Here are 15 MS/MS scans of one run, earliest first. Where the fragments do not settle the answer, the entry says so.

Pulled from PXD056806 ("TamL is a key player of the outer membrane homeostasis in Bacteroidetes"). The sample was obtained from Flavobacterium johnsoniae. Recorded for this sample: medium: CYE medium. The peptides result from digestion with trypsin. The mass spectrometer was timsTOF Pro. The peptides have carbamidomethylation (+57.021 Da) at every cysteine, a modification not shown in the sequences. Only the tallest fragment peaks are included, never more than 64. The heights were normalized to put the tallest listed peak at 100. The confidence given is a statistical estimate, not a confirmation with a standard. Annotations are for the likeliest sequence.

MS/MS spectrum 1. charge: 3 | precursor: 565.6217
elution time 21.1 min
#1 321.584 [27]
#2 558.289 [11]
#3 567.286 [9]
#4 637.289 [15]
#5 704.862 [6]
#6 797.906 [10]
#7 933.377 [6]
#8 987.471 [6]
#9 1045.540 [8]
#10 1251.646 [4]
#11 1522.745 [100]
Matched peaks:
ion	m/z
y9	1045.540
y12(2+)	704.862
y14	1522.745
Candidate: TAGGYISNASRNENIK 0.60

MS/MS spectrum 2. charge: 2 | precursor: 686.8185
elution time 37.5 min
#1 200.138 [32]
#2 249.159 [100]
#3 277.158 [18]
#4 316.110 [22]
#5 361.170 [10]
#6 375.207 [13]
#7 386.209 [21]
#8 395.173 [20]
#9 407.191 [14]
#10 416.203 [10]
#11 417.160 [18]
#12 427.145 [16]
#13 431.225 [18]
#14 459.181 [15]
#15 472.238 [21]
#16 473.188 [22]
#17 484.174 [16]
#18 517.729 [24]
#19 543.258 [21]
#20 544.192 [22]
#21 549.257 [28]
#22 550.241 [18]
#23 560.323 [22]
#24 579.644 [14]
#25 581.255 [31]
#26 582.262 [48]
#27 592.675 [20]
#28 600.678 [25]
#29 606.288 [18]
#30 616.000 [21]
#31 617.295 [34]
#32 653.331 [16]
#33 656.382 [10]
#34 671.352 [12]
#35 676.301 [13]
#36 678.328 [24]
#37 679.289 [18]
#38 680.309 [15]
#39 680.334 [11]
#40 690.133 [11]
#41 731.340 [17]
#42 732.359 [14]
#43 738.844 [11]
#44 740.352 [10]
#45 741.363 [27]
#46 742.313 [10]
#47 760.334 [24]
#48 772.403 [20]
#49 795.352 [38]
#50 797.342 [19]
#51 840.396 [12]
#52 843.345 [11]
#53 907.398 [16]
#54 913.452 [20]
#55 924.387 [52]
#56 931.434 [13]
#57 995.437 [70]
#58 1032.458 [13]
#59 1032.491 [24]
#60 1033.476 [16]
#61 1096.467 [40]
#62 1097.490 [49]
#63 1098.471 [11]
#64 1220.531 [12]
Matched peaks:
ion	m/z
y5	581.255
y6	680.334
y7	795.352
y8	924.387
y9	995.437
y10	1096.467
b2	277.158
y9-64	931.434
b4-18	431.225
a2	249.159
int. AED	316.110
int. TAED	417.160
Candidate: YITAEDVGM(ox)ETK 0.99
Calculated mass: 1371.6228 Da
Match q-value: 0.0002
Residues whose order the peaks leave open: Y1-I2, G8-K12

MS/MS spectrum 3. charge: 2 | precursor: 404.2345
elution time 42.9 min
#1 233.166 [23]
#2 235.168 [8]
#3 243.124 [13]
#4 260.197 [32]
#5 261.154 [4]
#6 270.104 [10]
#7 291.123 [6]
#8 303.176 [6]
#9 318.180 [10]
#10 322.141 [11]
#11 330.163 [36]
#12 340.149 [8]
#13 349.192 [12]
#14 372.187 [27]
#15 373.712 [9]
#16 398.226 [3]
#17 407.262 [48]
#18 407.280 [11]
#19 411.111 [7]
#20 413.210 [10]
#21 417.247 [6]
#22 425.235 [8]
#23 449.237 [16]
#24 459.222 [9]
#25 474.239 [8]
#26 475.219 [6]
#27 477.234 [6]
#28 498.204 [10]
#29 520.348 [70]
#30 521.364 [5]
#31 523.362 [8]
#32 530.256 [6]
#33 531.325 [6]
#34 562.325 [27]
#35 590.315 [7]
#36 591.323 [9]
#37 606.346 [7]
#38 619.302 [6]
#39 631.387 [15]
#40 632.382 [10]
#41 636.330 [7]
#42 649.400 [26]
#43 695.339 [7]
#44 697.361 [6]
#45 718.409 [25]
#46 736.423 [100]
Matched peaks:
ion	m/z
y2	260.197
y3	407.262
y4	520.348
y5	649.400
y6	736.423
y5-18	631.387
y6-18	718.409
b3-18	270.104
b5-18	530.256
int. SEL	330.163
int. SELF	477.234
Candidate: ASELFLK 0.99
Calculated mass: 806.4538 Da
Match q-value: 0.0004
Residues whose order the peaks leave open: L6-K7

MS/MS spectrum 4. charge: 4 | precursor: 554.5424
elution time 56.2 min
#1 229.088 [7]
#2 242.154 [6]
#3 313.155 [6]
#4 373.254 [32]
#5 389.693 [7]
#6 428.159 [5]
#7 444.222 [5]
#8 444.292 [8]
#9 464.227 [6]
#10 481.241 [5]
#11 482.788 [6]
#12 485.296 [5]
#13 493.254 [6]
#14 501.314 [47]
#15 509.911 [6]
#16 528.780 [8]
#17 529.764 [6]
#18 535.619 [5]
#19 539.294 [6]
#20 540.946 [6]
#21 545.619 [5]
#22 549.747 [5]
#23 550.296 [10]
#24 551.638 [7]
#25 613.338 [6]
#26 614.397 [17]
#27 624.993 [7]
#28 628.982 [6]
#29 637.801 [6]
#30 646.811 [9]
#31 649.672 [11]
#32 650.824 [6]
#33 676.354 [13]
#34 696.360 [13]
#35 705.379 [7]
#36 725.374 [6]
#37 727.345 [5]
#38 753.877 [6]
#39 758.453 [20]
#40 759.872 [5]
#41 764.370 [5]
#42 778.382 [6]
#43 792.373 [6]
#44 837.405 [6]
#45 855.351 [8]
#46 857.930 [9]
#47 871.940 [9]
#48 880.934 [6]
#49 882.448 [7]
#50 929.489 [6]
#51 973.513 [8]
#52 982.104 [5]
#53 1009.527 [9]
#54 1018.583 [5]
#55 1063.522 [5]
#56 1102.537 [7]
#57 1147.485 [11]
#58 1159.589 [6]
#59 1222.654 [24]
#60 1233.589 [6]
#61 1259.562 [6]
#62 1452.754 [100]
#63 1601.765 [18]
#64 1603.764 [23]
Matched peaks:
ion	m/z
y3	373.254
y4	444.292
y5	501.314
y6	614.397
y8	758.453
y18(3+)	624.993
y21(3+)	705.379
b16	1601.765
b17(2+)	857.930
y17-17(2+)	871.940
b13-18(2+)	646.811
b15-17(2+)	764.370
b16-18(2+)	792.373
parent-17(4+)	550.296
Candidate: TGIAISGKSDHQDFSGIGAVVR 0.90
Calculated mass: 2214.1393 Da
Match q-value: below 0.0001
Residues whose order the peaks leave open: G2-A4, I5-F14, S15-G16, V20-R22

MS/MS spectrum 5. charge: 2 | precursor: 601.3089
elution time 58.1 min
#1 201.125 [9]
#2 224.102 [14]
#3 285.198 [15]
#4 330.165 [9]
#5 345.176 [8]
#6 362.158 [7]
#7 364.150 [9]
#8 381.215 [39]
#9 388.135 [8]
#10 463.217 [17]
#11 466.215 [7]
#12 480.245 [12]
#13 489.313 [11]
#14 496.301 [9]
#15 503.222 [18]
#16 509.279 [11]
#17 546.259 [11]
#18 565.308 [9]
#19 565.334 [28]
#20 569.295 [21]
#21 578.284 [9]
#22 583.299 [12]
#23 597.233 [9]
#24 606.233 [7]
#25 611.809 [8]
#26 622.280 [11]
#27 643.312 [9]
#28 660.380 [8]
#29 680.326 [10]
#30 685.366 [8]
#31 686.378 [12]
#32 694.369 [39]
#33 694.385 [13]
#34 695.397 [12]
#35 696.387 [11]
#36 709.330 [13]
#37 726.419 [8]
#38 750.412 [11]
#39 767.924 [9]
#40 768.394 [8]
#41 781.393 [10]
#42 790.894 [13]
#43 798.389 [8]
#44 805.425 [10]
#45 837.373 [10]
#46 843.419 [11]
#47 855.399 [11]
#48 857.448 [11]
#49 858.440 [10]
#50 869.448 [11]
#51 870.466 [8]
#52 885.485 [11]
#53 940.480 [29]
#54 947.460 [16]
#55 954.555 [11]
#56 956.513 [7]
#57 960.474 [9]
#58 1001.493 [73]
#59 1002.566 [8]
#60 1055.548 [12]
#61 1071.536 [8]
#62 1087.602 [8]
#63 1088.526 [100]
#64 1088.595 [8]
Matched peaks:
ion	m/z
y3	381.215
y5	565.334
y6	694.385
y7	857.448
y9	1001.493
y10	1088.526
b2	201.125
b4	345.176
int. YEA	364.150
Candidate: LSGSYEALFSK 0.99
Calculated mass: 1200.6027 Da
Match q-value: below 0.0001
Residues whose order the peaks leave open: G3-S4, A7-L8, F9-K11

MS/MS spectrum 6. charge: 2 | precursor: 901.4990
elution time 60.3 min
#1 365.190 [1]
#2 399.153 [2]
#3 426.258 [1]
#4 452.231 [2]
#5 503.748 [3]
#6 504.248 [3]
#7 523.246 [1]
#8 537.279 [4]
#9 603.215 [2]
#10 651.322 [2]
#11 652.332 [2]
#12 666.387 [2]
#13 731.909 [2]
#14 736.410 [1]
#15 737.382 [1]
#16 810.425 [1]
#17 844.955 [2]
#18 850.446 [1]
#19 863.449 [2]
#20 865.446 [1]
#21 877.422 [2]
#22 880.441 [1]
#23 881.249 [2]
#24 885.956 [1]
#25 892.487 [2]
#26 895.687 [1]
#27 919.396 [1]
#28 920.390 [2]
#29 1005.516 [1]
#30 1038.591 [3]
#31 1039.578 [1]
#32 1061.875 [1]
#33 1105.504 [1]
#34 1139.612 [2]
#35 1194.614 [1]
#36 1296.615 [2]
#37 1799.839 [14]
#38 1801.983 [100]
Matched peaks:
ion	m/z
y6	666.387
y10	1038.591
y16(2+)	844.955
b5	537.279
b6	651.322
b8	865.446
y14-18(2+)	736.410
b10-18	1005.516
b10-17(2+)	503.748
parent-18(2+)	892.487
parent	1801.983
Candidate: IAQSHNITGTIGTTIFK 0.90
Calculated mass: 1800.9734 Da
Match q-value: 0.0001
Residues whose order the peaks leave open: A2-H5, G9-I11, G12-K17

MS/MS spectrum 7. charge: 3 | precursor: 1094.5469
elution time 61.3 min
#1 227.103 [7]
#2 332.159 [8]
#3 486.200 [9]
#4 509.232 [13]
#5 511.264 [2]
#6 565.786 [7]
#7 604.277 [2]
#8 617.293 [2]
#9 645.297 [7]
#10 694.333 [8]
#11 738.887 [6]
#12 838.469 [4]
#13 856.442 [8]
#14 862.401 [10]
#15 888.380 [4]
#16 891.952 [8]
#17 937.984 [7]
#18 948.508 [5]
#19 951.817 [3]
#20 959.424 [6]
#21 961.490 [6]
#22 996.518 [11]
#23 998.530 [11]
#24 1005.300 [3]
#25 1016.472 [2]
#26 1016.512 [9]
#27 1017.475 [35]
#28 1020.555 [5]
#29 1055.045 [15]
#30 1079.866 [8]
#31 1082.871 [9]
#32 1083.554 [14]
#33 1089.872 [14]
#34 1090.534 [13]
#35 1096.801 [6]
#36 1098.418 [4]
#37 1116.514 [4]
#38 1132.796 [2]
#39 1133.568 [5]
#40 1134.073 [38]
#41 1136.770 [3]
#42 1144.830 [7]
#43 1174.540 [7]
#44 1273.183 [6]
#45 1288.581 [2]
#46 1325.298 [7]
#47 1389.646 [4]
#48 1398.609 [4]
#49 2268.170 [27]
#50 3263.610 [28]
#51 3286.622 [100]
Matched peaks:
ion	m/z
y5	617.293
y8	862.401
y10	1016.472
y12	1174.540
y13	1288.581
y14(2+)	694.333
y29(3+)	1016.512
b4	511.264
b8	996.518
b21(2+)	1133.568
Candidate: AYLYDNKKPEAAAQFALVNGTPGGTSSYGYK 0.90
Calculated mass: 3280.6041 Da
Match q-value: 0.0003
Residues whose order the peaks leave open: A1-Y2, L3-Y4, D5-K8, P9-L17, G20-T21, P22-G23, G24-S26, S27-K31

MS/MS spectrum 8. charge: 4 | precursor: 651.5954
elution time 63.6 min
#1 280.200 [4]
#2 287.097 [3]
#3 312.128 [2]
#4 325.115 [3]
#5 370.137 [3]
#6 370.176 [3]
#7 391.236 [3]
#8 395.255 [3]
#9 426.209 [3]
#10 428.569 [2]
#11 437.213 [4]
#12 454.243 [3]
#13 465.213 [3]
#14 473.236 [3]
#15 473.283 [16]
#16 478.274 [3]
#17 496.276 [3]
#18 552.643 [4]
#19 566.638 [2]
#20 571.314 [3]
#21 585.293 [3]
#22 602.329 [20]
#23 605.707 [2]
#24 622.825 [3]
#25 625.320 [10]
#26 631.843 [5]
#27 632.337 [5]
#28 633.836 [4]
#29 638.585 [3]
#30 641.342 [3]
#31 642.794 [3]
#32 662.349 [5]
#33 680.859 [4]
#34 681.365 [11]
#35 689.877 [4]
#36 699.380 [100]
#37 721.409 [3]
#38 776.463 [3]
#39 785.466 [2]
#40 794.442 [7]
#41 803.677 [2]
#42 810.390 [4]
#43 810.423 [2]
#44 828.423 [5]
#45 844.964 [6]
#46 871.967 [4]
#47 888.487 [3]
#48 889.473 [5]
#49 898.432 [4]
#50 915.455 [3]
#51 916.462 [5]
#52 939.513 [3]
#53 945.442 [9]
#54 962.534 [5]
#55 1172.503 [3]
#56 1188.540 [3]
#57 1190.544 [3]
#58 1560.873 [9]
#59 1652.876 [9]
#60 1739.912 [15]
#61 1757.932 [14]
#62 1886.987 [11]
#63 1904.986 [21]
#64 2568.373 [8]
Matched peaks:
ion	m/z
y4	473.283
y5	602.329
y6	699.380
y7	828.423
y8	915.455
y12(2+)	662.349
b14(2+)	794.442
b15(2+)	844.964
b16(2+)	888.487
b17	1904.986
b22(3+)	810.423
y5-17	585.293
y6-18	681.365
y8-17	898.432
b4-18	370.137
b9-18	962.534
b11-18(2+)	631.843
b11-17(2+)	632.337
b12-17(2+)	680.859
b16-18	1757.932
b17-18	1886.987
int. PPITS	496.276
int. PPITSE	625.320
Candidate: EGNSILRPIHYPPITSEPENAIR 0.90
Calculated mass: 2602.3503 Da
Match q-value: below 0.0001
Residues whose order the peaks leave open: E1-Y11, P12-I14, N20-I22

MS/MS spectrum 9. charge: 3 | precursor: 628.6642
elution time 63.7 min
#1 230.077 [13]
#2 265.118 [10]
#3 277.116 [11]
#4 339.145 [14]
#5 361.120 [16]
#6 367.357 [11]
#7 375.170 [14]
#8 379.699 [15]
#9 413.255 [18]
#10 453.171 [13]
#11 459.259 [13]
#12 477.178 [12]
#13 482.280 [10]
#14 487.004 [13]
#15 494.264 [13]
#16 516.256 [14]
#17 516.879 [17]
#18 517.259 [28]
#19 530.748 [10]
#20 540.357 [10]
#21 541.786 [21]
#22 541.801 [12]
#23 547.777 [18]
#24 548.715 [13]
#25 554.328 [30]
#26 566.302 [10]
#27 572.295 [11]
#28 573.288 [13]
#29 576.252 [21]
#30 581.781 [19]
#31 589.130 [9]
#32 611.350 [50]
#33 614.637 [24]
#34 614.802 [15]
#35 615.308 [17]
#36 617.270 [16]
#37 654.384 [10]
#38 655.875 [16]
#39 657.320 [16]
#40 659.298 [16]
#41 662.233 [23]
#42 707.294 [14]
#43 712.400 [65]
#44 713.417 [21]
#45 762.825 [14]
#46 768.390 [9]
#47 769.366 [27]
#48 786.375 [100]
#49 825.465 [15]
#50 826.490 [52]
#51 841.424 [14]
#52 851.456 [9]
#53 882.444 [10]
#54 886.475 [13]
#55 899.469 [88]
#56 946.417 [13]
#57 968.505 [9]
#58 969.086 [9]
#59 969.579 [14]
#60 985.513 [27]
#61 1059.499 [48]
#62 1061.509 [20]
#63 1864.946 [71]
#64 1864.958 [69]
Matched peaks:
ion	m/z
y6	554.328
y7	611.350
y8	712.400
y10	985.513
b2	230.077
b3	361.120
b5	576.252
b7	786.375
b8	899.469
b9	1059.499
b7-17	769.366
b8-17	882.444
b12-17(2+)	657.320
int. DMK	375.170
Candidate: NDMKSPIICLTGPPGVGK 0.99
Calculated mass: 1882.9645 Da
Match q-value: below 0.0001
Residues whose order the peaks leave open: N1-D2, K4-S5, P6-I7, P13-K18

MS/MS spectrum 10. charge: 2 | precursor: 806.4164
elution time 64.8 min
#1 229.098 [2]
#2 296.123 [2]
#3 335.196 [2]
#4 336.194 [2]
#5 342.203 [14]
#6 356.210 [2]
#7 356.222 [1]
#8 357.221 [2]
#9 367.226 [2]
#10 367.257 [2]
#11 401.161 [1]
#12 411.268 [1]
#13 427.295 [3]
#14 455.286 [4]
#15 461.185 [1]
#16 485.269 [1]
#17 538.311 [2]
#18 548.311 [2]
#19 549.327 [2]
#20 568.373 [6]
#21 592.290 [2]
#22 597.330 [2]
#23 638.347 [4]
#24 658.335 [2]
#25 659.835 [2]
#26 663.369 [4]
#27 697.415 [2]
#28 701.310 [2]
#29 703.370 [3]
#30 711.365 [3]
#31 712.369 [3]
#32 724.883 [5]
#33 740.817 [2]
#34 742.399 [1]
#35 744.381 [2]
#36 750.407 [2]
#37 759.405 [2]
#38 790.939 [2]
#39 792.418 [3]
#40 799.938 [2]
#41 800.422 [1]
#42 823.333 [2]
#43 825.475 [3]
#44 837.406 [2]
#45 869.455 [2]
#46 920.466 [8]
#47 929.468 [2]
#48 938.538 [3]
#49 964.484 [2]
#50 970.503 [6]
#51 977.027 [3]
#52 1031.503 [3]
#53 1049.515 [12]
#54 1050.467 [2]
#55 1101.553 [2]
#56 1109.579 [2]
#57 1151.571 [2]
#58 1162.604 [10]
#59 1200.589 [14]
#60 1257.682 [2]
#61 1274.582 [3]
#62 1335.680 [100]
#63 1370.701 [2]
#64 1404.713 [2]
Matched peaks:
ion	m/z
y7	711.365
y11	1109.579
y13	1335.680
y14(2+)	724.883
y13-17(2+)	659.835
int. DLL	342.203
Candidate: YLPEGDLLYTGGSVK 0.90
Calculated mass: 1610.8192 Da
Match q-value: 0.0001
Residues whose order the peaks leave open: P3-E4, G5-L8, Y9-K15
Probable co-eluting peptide: ELGITETQGFYINK, 2+, precursor 806.91. Ions: b7 744.381, y7 869.455, y8 970.503, y10 1200.589

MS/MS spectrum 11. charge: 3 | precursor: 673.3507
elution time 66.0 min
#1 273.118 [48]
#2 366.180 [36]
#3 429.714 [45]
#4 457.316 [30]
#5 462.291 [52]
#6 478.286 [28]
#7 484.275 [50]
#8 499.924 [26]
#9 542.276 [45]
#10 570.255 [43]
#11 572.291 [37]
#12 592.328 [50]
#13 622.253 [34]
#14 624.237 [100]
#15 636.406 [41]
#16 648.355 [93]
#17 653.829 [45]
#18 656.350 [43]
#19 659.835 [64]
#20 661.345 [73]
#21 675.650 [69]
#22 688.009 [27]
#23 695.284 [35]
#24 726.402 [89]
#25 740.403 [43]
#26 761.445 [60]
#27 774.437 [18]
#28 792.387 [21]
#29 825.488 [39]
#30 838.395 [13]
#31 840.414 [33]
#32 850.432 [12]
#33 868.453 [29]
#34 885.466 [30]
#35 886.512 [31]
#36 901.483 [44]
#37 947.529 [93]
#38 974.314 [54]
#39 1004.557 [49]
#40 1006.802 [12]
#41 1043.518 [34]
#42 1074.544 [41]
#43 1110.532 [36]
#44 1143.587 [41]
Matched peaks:
ion	m/z
y4	462.291
y6	648.355
y7	761.445
y8	947.529
y12(2+)	659.835
b8	885.466
b8-17	868.453
Candidate: KIELTDGQEGWIDATTIK 0.90
Calculated mass: 2017.0368 Da
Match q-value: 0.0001
Residues whose order the peaks leave open: K1-D6, G7-Q8, E9-G10, D13-A14, T15-K18

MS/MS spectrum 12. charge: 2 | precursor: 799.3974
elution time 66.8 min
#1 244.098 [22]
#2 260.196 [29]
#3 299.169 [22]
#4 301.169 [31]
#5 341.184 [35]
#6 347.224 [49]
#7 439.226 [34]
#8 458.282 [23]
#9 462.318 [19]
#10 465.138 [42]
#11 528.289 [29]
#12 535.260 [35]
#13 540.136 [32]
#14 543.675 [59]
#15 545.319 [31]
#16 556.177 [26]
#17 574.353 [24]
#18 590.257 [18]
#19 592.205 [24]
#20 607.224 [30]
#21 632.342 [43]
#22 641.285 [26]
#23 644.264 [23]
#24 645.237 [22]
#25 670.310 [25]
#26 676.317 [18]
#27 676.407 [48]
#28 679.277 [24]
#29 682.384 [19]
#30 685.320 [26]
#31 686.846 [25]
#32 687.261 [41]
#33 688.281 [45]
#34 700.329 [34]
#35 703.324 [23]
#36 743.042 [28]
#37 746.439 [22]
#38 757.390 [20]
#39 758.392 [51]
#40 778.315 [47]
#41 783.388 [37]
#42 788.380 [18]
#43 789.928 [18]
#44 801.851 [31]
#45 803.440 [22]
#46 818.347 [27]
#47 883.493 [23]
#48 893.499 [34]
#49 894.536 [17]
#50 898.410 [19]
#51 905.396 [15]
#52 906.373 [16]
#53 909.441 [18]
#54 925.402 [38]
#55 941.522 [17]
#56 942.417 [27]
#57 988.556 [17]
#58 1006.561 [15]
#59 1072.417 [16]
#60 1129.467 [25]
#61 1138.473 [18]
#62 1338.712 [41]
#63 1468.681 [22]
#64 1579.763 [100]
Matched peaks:
ion	m/z
y2	260.196
y3	347.224
y7	746.439
y8	893.499
b5	592.205
b10	1138.473
y9-18	988.556
y10-18(2+)	545.319
b6-64	641.285
b6-18	687.261
b8-18	905.396
b8-17	906.373
Candidate: M(ox)DNNTLFAQSISLK 0.90
Calculated mass: 1596.7818 Da
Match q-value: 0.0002
Residues whose order the peaks leave open: M1-T5, A8-S10, L13-K14

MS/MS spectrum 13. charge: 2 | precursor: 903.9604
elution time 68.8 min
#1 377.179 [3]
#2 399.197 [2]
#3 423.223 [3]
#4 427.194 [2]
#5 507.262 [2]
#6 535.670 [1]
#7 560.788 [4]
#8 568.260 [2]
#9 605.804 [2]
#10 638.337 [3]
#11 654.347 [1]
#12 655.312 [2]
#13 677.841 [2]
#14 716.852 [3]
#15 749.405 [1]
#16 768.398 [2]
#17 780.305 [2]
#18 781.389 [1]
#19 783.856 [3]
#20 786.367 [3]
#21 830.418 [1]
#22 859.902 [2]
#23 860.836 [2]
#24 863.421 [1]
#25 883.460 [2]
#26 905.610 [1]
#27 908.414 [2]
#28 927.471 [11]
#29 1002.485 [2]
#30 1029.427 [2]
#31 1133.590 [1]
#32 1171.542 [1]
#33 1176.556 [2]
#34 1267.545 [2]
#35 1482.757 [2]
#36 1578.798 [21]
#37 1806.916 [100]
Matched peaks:
ion	m/z
y5	655.312
y13	1578.798
b8	927.471
y7-17	863.421
b7-17	781.389
parent	1806.916
Candidate: NNM(ox)IIVPEKPM(ox)VFDK 0.60

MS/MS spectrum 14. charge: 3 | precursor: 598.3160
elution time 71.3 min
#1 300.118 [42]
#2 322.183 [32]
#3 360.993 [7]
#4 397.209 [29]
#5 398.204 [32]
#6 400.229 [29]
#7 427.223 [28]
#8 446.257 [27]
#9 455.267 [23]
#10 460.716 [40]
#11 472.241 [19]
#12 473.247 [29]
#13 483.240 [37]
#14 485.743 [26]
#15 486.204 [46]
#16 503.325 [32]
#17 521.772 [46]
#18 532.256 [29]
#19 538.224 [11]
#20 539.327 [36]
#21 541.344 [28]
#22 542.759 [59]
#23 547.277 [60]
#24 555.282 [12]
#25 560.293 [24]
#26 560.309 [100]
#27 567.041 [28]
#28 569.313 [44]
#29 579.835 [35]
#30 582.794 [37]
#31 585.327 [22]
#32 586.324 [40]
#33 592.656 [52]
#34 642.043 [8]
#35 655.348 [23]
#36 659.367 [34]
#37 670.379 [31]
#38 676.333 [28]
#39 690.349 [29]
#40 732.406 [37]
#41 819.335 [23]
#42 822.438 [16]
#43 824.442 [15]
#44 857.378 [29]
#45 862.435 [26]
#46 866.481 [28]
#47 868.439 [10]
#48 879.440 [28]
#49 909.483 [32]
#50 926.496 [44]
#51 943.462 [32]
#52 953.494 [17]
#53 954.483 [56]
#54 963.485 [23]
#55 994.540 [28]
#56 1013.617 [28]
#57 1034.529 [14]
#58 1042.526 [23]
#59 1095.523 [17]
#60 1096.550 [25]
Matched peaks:
ion	m/z
y4	446.257
y5	560.309
y6	659.367
y7	822.438
y8	909.483
y10	1095.523
b6	585.327
y9-17	963.485
b10-18	953.494
Candidate: LLSDGVIDASYVNGLEK 0.90
Calculated mass: 1791.9254 Da
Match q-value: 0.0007
Residues whose order the peaks leave open: L1-V6, D8-A9, G14-K17

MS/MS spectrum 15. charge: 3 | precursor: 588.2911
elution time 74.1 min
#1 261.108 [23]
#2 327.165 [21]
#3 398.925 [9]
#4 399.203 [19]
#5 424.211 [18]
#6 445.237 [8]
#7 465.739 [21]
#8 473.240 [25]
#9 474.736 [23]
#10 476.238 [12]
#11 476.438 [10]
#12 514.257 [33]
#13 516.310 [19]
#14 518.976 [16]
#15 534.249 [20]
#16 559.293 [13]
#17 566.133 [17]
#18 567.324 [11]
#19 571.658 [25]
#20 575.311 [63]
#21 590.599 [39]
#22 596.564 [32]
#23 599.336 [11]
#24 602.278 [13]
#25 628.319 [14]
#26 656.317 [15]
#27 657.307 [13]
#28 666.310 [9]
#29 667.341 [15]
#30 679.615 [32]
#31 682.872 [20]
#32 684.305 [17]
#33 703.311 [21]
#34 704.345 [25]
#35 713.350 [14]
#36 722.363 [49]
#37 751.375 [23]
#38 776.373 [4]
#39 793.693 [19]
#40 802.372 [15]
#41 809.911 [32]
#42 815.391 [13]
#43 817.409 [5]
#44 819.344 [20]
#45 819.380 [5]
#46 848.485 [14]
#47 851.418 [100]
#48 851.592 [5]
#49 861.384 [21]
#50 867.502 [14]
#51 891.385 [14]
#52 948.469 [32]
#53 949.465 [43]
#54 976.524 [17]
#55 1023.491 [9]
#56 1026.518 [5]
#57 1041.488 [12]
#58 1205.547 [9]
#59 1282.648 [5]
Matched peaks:
ion	m/z
y4	476.238
y5	575.311
y6	722.363
y7	851.418
y8	948.469
y8(2+)	474.736
b4	399.203
b8	815.391
b10	1041.488
y8-18(2+)	465.739
b7-18	684.305
b10-18	1023.491
int. PEFV	473.240
int. PEFVE	602.278
Candidate: MGPISTDLPEFVEAEK 0.90
Calculated mass: 1761.8495 Da
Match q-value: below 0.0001
Residues whose order the peaks leave open: M1-I4, S5-L8, E13-K16